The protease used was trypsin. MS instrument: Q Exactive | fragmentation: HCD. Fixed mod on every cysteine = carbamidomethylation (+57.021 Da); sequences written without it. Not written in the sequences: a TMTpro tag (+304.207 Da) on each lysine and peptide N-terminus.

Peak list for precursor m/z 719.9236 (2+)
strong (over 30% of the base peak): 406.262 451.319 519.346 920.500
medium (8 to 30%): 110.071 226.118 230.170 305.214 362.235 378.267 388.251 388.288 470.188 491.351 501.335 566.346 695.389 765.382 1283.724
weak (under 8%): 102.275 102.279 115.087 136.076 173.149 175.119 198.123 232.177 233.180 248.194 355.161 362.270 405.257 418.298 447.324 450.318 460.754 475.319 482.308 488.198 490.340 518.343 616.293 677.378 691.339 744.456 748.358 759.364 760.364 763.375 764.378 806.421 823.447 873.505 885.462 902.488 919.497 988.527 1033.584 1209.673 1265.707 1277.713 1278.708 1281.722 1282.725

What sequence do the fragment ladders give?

The precursor ion at m/z 719.9236 carries charge 2+, so its neutral mass is 1437.833 Da.

Reading from the C-terminal end, the y series starts at water plus a proton (19.018):
y1 451.319: +432.301 = K(+304.21)
y2 566.346: +115.027 = D
y3 695.389: +129.043 = E
y4 823.447: +128.058 = Q
y5 920.500: +97.053 = P
y6 1033.584: +113.084 = L/I
Whole peptide (MH+) minus the last y ion: 405.26 = T with the terminal +304.21

Reading the b ions from the N-terminus, with a proton (1.007) as the start:
b1 406.262: +405.255 = T with the terminal +304.21
b2 519.346: +113.084 = L/I
b4 744.456: +225.110 = a gap consistent with P + Q
b5 873.505: +129.049 = E
b6 988.527: +115.022 = D
From: last b ion; to: whole peptide (MH+ - H2O); difference: 432.30 = K(+304.21)

TIPQEDK matches; calculated mass 1437.832 Da. The steps do not tell L from I, so the letters chosen there are not shown by the ladders.

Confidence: secure, 99%
Interpreted peaks: [(406.262, "b1"), (920.500, "y5"), (519.346, "b2"), (451.319, "y1"), (305.214, "intact tag"), (491.351, "a2"), (501.335, "b2-H2O"), (695.389, "y3"), (566.346, "y2"), (378.267, "a1"), (470.188, "int(PQED)"), (226.118, "int(PQ)"), (355.161, "int(PQE)"), (988.527, "b6"), (1033.584, "y6"), (744.456, "b4"), (823.447, "y4"), (873.505, "b5"), (902.488, "y5-H2O"), (806.421, "y4-NH3"), (677.378, "y3-H2O"), (198.123, "int(PQ-CO)"), (460.754, "y5^2")]